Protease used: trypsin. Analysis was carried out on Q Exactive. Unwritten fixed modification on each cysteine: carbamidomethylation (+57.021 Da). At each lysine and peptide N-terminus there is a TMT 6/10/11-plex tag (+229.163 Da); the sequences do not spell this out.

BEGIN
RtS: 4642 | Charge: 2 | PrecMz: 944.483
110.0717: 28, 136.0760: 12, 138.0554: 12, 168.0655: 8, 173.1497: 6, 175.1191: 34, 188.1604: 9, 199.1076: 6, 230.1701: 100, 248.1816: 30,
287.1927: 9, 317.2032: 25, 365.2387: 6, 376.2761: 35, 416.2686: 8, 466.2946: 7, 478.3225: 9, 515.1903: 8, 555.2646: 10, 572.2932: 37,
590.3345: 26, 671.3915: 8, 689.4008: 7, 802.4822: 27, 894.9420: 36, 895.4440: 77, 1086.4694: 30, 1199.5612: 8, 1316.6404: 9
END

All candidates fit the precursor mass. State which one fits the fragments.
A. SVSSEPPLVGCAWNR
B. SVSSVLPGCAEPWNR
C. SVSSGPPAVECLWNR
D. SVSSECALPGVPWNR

B fits best. Match counts for b and y ions: 4 for A, 9 for B, 4 for C and 5 for D.

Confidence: 99%
Labelled peaks:
tag ion	230.1701
y4	572.2932
y1	175.1191
y9	1086.4694
b6	802.4822
b4	590.3345
b1	317.2032
y4-17	555.2646
y10	1199.5612
b2	416.2686
PGCAE internal	515.1903
b5-18	671.3915
b5	689.4008